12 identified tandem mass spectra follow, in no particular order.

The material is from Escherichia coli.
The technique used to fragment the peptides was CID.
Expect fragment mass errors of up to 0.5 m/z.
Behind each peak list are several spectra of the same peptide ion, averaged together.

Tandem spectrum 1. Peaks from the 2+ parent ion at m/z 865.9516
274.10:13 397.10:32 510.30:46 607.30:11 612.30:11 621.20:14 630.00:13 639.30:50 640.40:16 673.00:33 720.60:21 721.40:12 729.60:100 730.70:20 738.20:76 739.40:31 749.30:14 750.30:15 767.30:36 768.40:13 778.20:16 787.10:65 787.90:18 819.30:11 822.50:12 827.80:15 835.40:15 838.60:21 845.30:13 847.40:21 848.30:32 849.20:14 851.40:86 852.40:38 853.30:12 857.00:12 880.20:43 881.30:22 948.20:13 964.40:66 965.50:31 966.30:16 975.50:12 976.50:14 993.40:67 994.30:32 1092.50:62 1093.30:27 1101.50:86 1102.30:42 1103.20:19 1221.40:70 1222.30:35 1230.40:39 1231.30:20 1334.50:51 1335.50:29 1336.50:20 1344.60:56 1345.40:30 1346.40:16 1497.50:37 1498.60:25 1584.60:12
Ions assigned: 397.10 (y3), 510.30 (y4), 639.30 (y5), 738.20 (y6), 851.40 (y7), 964.40 (y8), 1101.50 (y9), 1230.40 (y10), 1344.60 (y11), 673.00 (y11 2+), 729.60 (y12 2+), 787.10 (y13 2+), 822.50 (y14 2+), 274.10 (b3), 630.00 (b6), 767.30 (b7), 880.20 (b8), 993.40 (b9), 1092.50 (b10), 1221.40 (b11), 1334.50 (b12), 1497.50 (b13), 1584.60 (b14), 621.20 (y5-H2O), 612.30 (b6-H2O), 750.30 (b7-NH3), 975.50 (b9-H2O), 976.50 (b9-NH3), 749.30 (b7-H2O or b13 2+), 857.00 (prec-H2O 2+), 640.40 (y5 iso1), 768.40 (b7 iso1), 852.40 (y7 iso1), 881.30 (b8 iso1), 965.50 (y8 iso1), 994.30 (b9 iso1), 1093.30 (b10 iso1), 1102.30 (y9 iso1), 1222.30 (b11 iso1), 1231.30 (y10 iso1), 1335.50 (b12 iso1), 1345.40 (y11 iso1), 1498.60 (b13 iso1)
Best candidate: SADINEHLIVELYSK
Confidence: 99%
Other candidates: n/a
PTMs: none
Chemical formula: C77H123N19O26
Taxon: Escherichia coli

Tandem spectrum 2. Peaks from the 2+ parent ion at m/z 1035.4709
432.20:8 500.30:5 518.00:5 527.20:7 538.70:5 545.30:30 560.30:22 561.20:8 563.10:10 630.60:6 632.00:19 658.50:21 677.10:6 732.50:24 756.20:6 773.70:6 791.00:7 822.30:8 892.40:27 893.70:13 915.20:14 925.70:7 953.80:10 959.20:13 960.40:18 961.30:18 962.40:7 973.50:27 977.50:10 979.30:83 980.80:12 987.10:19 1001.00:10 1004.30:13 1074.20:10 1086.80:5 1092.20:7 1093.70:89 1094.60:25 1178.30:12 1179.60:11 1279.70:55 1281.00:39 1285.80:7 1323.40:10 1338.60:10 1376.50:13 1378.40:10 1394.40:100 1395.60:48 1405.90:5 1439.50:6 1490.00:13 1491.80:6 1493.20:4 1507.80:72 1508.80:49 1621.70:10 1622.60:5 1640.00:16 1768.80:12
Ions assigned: 560.30 (y4), 732.50 (y6), 892.40 (y7), 979.30 (y8), 1093.70 (y9), 1279.70 (y10), 1394.40 (y11), 1507.80 (y12), 977.50 (b8), 1338.60 (b11), 1439.50 (b12), 1640.00 (b14), 432.20 (b4-H2O), 545.30 (b5-H2O), 658.50 (b6-H2O), 773.70 (b7-H2O), 1621.70 (b14-H2O), 561.20 (y4 iso1), 1094.60 (y9 iso1), 1395.60 (y11 iso1), 1508.80 (y12 iso1), 1622.60 (b14-H2O iso1)
Best candidate: SFNTIIDWNSC[Carbamidomethyl]TAEQQR
Confidence: 99%
Other candidates: n/a
PTMs: carbamidomethylation on C11
Chemical formula: C87H132N26O31S
Taxon: Escherichia coli

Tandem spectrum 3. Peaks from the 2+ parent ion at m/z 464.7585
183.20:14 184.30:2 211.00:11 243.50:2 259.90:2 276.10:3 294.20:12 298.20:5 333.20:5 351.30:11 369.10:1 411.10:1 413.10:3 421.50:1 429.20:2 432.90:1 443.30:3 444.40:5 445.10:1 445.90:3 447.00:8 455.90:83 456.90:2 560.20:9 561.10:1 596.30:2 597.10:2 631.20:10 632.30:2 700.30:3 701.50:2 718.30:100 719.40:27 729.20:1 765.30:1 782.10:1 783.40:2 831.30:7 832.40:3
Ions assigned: 276.10 (y2), 333.20 (y3), 560.20 (y5), 631.20 (y6), 718.30 (y7), 831.30 (y8), 211.00 (b2), 298.20 (b3), 443.30 (y4-H2O), 700.30 (y7-H2O), 183.20 (a2), 455.90 (prec-H2O 2+), 561.10 (y5 iso1), 632.30 (y6 iso1), 719.40 (y7 iso1), 832.40 (y8 iso1)
Best candidate: PLSAVQGEK
Confidence: 99%
Other candidates: n/a
PTMs: none
Chemical formula: C40H69N11O14
Taxon: Escherichia coli

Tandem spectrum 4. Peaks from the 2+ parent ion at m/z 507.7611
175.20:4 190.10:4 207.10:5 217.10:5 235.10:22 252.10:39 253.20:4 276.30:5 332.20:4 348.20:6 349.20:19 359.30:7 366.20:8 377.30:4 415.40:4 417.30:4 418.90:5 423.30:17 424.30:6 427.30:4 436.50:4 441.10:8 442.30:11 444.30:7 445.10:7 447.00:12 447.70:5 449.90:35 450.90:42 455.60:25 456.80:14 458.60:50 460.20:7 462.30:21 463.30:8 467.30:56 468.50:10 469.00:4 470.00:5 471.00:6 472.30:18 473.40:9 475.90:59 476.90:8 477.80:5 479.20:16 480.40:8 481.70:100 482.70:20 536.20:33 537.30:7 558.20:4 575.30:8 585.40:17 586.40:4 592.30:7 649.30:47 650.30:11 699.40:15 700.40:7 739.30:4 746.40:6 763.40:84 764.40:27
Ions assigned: 175.20 (y1), 423.30 (y3), 536.20 (y4), 649.30 (y5), 763.40 (y6), 450.90 (y7 2+), 252.10 (b2), 366.20 (b3), 479.20 (b4), 592.30 (b5), 739.30 (b6), 746.40 (y6-NH3), 235.10 (b2-NH3), 348.20 (b3-H2O), 349.20 (b3-NH3), 575.30 (b5-NH3), 424.30 (y3 iso1), 537.30 (y4 iso1), 650.30 (y5 iso1), 764.40 (y6 iso1)
Best candidate: NHNLIM[Oxidation]TR
Confidence: 99%
Other candidates: n/a
PTMs: oxidation on M6
Chemical formula: C41H71N15O13S
Taxon: Escherichia coli

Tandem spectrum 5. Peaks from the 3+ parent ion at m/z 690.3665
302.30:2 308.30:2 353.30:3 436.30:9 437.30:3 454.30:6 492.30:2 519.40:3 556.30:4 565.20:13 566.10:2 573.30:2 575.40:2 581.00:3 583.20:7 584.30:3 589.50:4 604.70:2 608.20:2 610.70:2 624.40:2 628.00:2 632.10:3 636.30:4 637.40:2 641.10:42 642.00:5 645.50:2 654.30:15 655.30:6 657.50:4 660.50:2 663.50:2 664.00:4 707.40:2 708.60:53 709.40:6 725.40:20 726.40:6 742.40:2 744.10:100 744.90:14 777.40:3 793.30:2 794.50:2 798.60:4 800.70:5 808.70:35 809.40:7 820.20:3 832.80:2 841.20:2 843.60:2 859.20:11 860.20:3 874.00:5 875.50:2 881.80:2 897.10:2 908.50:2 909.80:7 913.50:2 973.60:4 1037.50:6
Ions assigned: 556.30 (y4), 742.40 (y6), 1037.50 (y9), 519.40 (y9 2+), 624.40 (y11 2+), 708.60 (y13 2+), 744.10 (y14 2+), 808.70 (y15 2+), 859.20 (y16 2+), 353.30 (b3), 454.30 (b4), 583.20 (b5), 654.30 (b6), 725.40 (b7), 436.30 (b4-H2O), 636.30 (b6-H2O), 565.20 (b11 2+ or b5-H2O), 437.30 (b4-H2O iso1), 584.30 (b5 iso1), 726.40 (b7 iso1)
Best candidate: Q[Gln->pyro-Glu]QLTEAAPPLPVVSVPHM[Oxidation]R
Confidence: 99%
Other candidates: n/a
PTMs: cyclisation to pyroglutamate on Q1 and oxidation on M18
Chemical formula: C92H149N25O27S
Taxon: Escherichia coli

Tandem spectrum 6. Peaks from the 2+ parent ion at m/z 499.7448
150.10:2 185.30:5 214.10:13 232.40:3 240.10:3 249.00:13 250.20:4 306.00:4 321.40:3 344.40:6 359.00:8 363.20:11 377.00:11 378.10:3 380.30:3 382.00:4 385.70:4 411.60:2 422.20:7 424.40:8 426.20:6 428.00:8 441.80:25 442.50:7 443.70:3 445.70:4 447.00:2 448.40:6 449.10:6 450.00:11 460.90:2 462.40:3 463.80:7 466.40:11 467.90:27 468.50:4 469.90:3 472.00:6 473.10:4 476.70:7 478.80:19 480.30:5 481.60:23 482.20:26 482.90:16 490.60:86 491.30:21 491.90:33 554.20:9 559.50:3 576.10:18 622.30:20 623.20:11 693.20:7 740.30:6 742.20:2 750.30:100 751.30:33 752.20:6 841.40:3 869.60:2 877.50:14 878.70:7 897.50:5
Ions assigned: 422.20 (y4), 622.30 (y6), 750.30 (y8), 897.50 (y9), 449.10 (y9 2+), 249.00 (b2), 306.00 (b3), 377.00 (b4), 359.00 (b4-H2O), 490.60 (prec-H2O 2+), 378.10 (b4 iso1), 623.20 (y6 iso1), 751.30 (y8 iso1)
Best candidate: TM[Oxidation]GAISTSSK
Confidence: 99%
Other candidates: n/a
PTMs: oxidation on M2
Chemical formula: C39H71N11O17S
Taxon: Escherichia coli

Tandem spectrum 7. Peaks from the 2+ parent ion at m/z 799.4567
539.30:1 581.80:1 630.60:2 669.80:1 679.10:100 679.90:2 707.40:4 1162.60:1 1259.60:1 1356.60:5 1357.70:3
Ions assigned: 539.30 (y5), 707.40 (y7), 1162.60 (y12), 630.60 (y13 2+), 1356.60 (y14), 679.10 (y14 2+), 1357.70 (y14 iso1)
Best candidate: QLPPPASLSPAPLPGR
Confidence: 90%
Other candidates: n/a
PTMs: none
Chemical formula: C73H120N20O20
Taxon: Escherichia coli

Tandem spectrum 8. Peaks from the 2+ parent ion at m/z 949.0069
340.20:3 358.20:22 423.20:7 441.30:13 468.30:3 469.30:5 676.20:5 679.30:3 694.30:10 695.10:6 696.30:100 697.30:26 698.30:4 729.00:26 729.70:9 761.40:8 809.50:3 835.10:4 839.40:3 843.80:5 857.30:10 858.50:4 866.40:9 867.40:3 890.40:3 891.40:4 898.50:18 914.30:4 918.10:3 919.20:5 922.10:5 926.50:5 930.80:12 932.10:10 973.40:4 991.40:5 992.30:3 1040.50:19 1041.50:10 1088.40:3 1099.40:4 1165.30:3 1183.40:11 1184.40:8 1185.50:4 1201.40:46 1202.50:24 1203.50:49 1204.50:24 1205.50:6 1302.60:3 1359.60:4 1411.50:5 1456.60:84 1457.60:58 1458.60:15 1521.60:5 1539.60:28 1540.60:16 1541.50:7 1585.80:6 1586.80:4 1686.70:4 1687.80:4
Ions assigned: 358.20 (y3), 696.30 (y6), 809.50 (y7), 866.40 (y8), 1040.50 (y10), 1203.50 (y11), 1302.60 (y12), 1359.60 (y13), 1456.60 (y14), 729.00 (y14 2+), 1585.80 (y15), 1686.70 (y16), 843.80 (y16 2+), 441.30 (b4), 694.30 (b7), 857.30 (b8), 1088.40 (b11), 1201.40 (b12), 1411.50 (b14), 1539.60 (b15), 679.30 (y6-NH3), 891.40 (y17-H2O 2+), 423.20 (b4-H2O), 676.20 (b7-H2O), 839.40 (b8-H2O), 926.50 (b9-H2O), 1183.40 (b12-H2O), 1521.60 (b15-H2O), 697.30 (y6 iso1), 867.40 (y8 iso1), 1041.50 (y10 iso1), 1184.40 (b12-H2O iso1), 1202.50 (b12 iso1), 1204.50 (y11 iso1), 1457.60 (y14 iso1), 1540.60 (b15 iso1), 1586.80 (y15 iso1), 1687.80 (y16 iso1)
Best candidate: PITEPGVYSSGIPLQPNK
Confidence: 99%
Other candidates: n/a
PTMs: none
Chemical formula: C86H137N21O27
Taxon: Escherichia coli

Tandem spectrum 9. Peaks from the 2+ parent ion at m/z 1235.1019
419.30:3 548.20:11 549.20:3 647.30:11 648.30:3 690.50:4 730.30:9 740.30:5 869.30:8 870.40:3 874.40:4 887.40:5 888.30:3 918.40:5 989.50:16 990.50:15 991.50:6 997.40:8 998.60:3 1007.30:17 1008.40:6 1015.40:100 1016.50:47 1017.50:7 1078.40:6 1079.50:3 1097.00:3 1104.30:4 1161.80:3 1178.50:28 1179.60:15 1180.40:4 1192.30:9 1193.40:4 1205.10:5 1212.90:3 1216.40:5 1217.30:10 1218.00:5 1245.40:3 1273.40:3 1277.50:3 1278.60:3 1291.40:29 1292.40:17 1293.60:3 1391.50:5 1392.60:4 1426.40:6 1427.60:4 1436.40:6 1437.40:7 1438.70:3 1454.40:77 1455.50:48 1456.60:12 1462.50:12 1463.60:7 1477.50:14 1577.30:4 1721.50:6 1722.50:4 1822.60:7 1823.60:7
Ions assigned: 690.50 (y6), 918.40 (y8), 1015.40 (y9), 1178.50 (y10), 1277.50 (y11), 1391.50 (y12), 1462.50 (y13), 548.20 (b5), 647.30 (b6), 1007.30 (b10), 1078.40 (b11), 1192.30 (b12), 1291.40 (b13), 1454.40 (b14), 997.40 (y9-H2O), 730.30 (b7-H2O), 874.40 (b9-H2O), 989.50 (b10-H2O), 1273.40 (b13-H2O), 1436.40 (b14-H2O), 1437.40 (b14-NH3), 549.20 (b5 iso1), 648.30 (b6 iso1), 998.60 (y9-H2O iso1), 1008.40 (b10 iso1), 1016.50 (y9 iso1), 1079.50 (b11 iso1), 1179.60 (y10 iso1), 1193.40 (b12 iso1), 1278.60 (y11 iso1), 1292.40 (b13 iso1), 1392.60 (y12 iso1), 1455.50 (b14 iso1), 1463.60 (y13 iso1)
Best candidate: Q[Gln->pyro-Glu]LGHEVTGSDANVYPPMSTLLEK
Confidence: 99%
Other candidates: n/a
PTMs: cyclisation to pyroglutamate on Q1
Chemical formula: C108H169N27O37S
Taxon: Escherichia coli

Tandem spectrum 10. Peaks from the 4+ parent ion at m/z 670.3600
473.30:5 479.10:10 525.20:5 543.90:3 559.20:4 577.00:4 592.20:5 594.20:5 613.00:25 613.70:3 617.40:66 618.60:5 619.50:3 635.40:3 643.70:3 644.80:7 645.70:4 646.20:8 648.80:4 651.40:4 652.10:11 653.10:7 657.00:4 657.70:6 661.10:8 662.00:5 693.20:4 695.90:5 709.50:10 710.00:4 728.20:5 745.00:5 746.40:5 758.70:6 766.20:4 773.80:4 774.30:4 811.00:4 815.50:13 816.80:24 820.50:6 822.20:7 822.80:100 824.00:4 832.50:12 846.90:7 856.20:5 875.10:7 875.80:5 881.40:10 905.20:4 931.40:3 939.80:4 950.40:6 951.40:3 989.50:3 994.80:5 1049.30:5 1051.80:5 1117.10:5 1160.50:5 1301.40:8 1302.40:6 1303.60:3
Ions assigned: 479.10 (y4), 592.20 (y5), 693.20 (y6), 950.40 (y8), 695.90 (y13 2+), 822.80 (y24 3+), 774.30 (b7), 644.80 (b13 2+), 815.50 (b17 2+), 816.80 (y24-H2O 3+), 951.40 (y8 iso1)
Best candidate: VLPITIHGDAAVTGQGVVQETLNMSK
Confidence: 90%
Other candidates: n/a
PTMs: none
Chemical formula: C116H196N32O38S
Taxon: Escherichia coli

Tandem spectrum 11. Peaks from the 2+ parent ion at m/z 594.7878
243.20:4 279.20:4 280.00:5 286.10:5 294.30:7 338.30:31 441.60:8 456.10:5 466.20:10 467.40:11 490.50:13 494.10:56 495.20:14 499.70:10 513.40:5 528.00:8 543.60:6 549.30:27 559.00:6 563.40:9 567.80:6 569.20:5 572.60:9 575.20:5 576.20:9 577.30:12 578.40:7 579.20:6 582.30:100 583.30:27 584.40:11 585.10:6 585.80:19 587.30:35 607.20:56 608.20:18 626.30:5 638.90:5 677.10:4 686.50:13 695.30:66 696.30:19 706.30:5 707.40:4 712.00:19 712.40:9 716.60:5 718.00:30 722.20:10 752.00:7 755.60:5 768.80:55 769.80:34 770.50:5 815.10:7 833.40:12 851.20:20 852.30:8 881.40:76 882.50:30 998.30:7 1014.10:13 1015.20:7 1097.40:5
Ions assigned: 338.30 (y2), 467.40 (y3), 582.30 (y4), 695.30 (y5), 881.40 (y6), 494.10 (b4), 607.20 (b5), 722.20 (b6), 851.20 (b7), 833.40 (b7-H2O), 280.00 (a3), 466.20 (a4), 585.80 (prec-H2O 2+), 495.20 (b4 iso1), 583.30 (y4 iso1), 608.20 (b5 iso1), 696.30 (y5 iso1), 852.30 (b7 iso1), 882.50 (y6 iso1)
Best candidate: Q[Gln->pyro-Glu]PVWLDEYR
Confidence: 99%
Other candidates: n/a
PTMs: cyclisation to pyroglutamate on Q1
Chemical formula: C56H77N13O16
Taxon: Escherichia coli

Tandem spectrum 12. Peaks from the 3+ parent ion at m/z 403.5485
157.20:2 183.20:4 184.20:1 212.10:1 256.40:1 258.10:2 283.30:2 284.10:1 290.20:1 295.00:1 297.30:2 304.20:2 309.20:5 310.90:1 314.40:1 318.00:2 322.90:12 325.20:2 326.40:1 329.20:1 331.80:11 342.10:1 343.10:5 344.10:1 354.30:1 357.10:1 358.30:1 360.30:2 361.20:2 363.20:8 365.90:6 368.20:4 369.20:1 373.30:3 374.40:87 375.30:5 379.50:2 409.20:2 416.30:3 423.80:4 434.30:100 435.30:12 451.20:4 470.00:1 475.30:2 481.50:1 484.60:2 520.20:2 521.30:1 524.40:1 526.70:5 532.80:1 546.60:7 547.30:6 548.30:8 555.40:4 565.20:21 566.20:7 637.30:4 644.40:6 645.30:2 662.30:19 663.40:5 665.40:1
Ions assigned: 363.20 (y3), 434.30 (y4), 644.40 (y6), 526.70 (y9 2+), 555.40 (y10 2+), 451.20 (b4), 565.20 (b5), 283.30 (b5 2+), 662.30 (b6), 331.80 (b6 2+), 423.80 (b8 2+), 416.30 (y4-H2O), 322.90 (y6 2+ or b6-H2O 2+), 435.30 (y4 iso1), 566.20 (b5 iso1), 663.40 (b6 iso1)
Best candidate: VGFFNPIASEK
Confidence: 99%
Other candidates: n/a
PTMs: none
Chemical formula: C57H85N13O16
Taxon: Escherichia coli